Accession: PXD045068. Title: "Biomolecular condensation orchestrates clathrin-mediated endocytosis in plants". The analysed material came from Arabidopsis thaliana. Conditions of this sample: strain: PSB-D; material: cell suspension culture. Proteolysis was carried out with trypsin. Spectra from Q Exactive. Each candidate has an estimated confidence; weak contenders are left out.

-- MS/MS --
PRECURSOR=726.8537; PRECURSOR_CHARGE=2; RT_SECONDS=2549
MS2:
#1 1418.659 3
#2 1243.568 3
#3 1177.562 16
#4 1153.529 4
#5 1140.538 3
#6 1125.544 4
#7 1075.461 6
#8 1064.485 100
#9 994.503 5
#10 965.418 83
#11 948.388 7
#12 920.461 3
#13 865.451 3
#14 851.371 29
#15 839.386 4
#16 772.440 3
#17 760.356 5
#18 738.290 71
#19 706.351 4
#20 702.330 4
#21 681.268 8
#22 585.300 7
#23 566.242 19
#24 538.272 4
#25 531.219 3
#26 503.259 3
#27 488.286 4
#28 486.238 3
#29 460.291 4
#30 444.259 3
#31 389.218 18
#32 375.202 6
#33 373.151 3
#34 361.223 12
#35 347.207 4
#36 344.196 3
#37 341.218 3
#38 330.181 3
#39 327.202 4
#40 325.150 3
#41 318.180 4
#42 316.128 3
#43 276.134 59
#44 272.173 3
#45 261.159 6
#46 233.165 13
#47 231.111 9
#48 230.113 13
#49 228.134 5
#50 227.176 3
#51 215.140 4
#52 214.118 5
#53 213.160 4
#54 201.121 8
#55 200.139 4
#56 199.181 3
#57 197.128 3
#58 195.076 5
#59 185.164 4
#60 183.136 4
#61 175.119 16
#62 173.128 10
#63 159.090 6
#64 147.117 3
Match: GAFIVNIGDMMER, probability 0.99
Modifications: none | Chemical formula: C62H101N17O19S2 | Monoisotopic mass: 1451.6901 Da | Matched intensity: 74% | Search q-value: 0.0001 | Neutral mass: 1451.693 Da
Fragment matches: y(1) = 175.119, y(4) = 566.242, y(5) = 681.268, y(6) = 738.290, y(7) = 851.371, y(8) = 965.418, y(9) = 1064.485, y(10) = 1177.562, b(3) = 276.134, b(4) = 389.218, b(5) = 488.286, b(8) = 772.440, y(8)-NH3 = 948.388, b(6)-NH3 = 585.300, a(4) = 361.223, a(5) = 460.291, IV-CO internal = 185.164, NI-CO internal = 200.139, IV internal = 213.160, VN internal = 214.118, NI internal = 228.134, FI-CO internal = 233.165, FI internal = 261.159, IVN internal = 327.202